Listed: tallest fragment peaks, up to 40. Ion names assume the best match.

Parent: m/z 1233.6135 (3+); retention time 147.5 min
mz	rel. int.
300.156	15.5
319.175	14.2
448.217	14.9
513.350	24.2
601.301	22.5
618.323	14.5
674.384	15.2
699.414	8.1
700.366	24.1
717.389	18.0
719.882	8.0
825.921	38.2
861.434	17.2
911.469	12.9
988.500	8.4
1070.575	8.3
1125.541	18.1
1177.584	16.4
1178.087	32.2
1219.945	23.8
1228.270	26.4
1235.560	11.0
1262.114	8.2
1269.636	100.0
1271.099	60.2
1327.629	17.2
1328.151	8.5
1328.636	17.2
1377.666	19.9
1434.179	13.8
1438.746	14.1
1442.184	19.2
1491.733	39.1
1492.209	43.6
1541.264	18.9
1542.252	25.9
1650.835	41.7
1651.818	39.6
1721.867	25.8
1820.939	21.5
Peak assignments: [(513.350, "y4"), (601.301, "b5-17"), (618.323, "b5"), (699.414, "y6"), (700.366, "b6-17"), (717.389, "b6"), (719.882, "y12^2"), (825.921, "y14^2"), (861.434, "y15^2"), (988.500, "y8"), (1125.541, "y9"), (1177.584, "y20^2"), (1178.087, "y20^2+i"), (1269.636, "y22^2"), (1327.629, "b12-18"), (1328.636, "b12-17"), (1377.666, "y24^2"), (1438.746, "y12"), (1442.184, "y25^2"), (1491.733, "y26^2"), (1492.209, "b26-17^2"), (1541.264, "y27^2"), (1650.835, "y14"), (1721.867, "y15"), (1820.939, "y16")]
Best match: (carb)-AVEFKVVETDPSPYC(cam)IVAPDTVIHC(cam)EGEPIKR
Match confidence: 0.85
Alternatives: AVEFK(carb)VVETDPSPYC(cam)IVAPDTVIHC(cam)EGEPIKR, 0.05
Localization is not certain.
PTMs: carbamylation on the N-terminus, carbamidomethylation on C15 and carbamidomethylation on C25 | Chemical formula: C163H256N42O52S2 | Calculated mass: 3697.8120 Da | Share of listed intensity explained: 68% | Cleavages seen: 14 of 31 | Protein's organism: Homo sapiens | Stretches of unproven order: A1-K5, T9-D10, P11-S12, P13-I16, P19-D20, T21-I23, C25-E26, G27-E28, P29-R32

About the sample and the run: In terms of species, the sample is from Homo sapiens. Digestion protease: trypsin. The technique used to fragment the peptides was HCD.